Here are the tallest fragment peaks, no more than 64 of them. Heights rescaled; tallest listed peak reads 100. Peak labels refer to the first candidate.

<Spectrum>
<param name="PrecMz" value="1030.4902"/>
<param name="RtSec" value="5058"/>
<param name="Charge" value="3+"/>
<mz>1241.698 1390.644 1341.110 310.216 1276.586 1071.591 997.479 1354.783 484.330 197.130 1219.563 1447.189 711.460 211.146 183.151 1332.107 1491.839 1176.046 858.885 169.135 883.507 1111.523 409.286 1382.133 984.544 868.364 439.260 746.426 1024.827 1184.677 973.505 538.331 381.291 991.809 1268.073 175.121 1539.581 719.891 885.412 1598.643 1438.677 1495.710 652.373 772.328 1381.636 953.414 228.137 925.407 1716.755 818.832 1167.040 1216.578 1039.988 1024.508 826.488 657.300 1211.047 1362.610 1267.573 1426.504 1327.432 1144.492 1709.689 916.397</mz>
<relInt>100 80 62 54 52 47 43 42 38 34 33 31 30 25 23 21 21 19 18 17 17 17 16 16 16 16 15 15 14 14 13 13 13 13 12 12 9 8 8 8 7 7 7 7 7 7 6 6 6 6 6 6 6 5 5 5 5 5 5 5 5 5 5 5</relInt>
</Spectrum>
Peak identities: 169.135 a2, 175.121 y1, 183.151 int(PI-CO), 197.130 b2, 211.146 int(PI), 228.137 int(NI), 310.216 b3, 381.291 a4, 409.286 b4, 439.260 int(PIVE), 484.330 y4, 538.331 b5, 652.373 b6, 711.460 y6, 746.426 y14++, 826.488 y7, 868.364 b14++, 883.507 y8, 916.397 b15-NH3++, 953.414 b16++, 973.505 y17++, 997.479 y26+++, 1024.827 parent-NH3+++, 1071.591 y10, 1111.523 y19++, 1144.492 b10, 1167.040 y20-H2O++, 1176.046 y20++, 1184.677 y11, 1211.047 y21-NH3++, 1219.563 y21++, 1241.698 y12, 1267.573 y22-H2O++, 1268.073 y22-NH3++, 1276.586 y22++, 1332.107 y23-H2O++, 1341.110 y23++, 1354.783 y13, 1381.636 y24-H2O++, 1382.133 y24-NH3++, 1390.644 y24++, 1438.677 y25-NH3++, 1447.189 y25++, 1491.839 y14, 1495.710 y26++, 1598.643 b13
Assignment: VPIVENSEC(+58.01)DM(+31.99)QYHLGLSTGDNIPIVR (prob. 85%)
Mods: carboxymethylation on C9 and dioxidation on M11 | Elemental formula: C131H209N35O47S2 | Monoisotopic mass: 3088.4482 Da | Mass error: +0.2 ppm | Cleavages seen: 19 of 26 | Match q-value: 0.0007 | Observed mass: 3088.449 Da

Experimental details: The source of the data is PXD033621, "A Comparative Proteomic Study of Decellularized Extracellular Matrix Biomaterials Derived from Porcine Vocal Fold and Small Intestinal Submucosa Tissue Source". Organism: Sus scrofa. Recorded for this sample: material: small intestinal submucosa; treatment: decellularized (commercial). Proteolysis: trypsin. What were the spectra measured on? Orbitrap Fusion.